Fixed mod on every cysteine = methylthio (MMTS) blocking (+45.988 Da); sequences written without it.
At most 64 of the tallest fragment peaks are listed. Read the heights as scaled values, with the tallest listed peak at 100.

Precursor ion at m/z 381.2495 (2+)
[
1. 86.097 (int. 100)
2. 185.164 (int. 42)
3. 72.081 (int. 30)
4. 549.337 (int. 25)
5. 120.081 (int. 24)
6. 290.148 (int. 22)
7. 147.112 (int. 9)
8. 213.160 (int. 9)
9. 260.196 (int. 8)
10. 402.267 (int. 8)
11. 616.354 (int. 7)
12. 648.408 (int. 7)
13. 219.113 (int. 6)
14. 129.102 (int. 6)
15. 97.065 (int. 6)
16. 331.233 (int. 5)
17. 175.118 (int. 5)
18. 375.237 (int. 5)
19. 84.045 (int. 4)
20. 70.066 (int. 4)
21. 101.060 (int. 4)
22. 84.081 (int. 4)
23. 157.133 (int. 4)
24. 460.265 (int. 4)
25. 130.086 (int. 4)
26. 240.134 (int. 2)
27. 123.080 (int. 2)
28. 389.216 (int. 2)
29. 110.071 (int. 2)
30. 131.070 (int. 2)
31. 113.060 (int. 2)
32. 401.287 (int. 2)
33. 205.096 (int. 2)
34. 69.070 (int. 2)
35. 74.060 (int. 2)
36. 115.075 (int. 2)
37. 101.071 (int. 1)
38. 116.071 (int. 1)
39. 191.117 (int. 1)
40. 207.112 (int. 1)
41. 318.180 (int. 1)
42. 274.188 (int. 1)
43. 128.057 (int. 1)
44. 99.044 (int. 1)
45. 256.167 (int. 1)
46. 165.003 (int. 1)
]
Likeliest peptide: LVFAAIK
Est. probability: 99%
Formula: C38H64N8O8; Explained intensity: 82%; Bonds covered: 6 of 6; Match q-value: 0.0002; Species: Saccharomyces cerevisiae; Observed mass: 760.484 Da; Order not shown by the fragments: none
Assigned peaks:
* 86.097 = Imm-L/I
* 185.164 = a2
* 72.081 = Imm-V
* 549.337 = y5
* 120.081 = Imm-F
* 290.148 = internal-FAA
* 147.112 = y1
* 213.160 = b2
* 260.196 = y2
* 402.267 = y4
* 648.408 = y6
* 219.113 = internal-FA
* 129.102 = y1-H2O
* 331.233 = y3
* 84.081 = Imm-K-NH3
* 130.086 = y1-NH3
* 389.216 = internal-VFAA
* 191.117 = internal-FA-CO
* 318.180 = internal-VFA
* 256.167 = internal-AAI

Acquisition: Sample species: Saccharomyces cerevisiae. Recorded for this sample: material: whole cell lysate, affinity pulldown eluate; medium: YPD; time: mid-exponential phase. Protease for the digest: trypsin. Spectra from Q Exactive.